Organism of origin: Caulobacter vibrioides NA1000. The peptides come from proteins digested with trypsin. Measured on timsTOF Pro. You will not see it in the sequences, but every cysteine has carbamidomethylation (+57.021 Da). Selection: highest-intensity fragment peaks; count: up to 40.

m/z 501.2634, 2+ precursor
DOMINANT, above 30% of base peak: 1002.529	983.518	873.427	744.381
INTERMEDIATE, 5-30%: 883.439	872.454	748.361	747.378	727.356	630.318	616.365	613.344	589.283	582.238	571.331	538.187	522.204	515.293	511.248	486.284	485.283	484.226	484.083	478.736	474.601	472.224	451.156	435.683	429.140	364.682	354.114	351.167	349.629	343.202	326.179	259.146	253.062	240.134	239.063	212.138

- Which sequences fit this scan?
  * KEMQAAPAR [0.99]

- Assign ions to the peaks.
  485.283 y5+, 613.344 y6+, 744.381 y7+, 873.427 y8+, 326.179 y3-NH3+, 727.356 y7-NH3+, 240.134 b2-H2O+

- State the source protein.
  Alpha/beta hydrolase family protein (CCNA_03409, A0A0H3CD12), residues 269 to 277.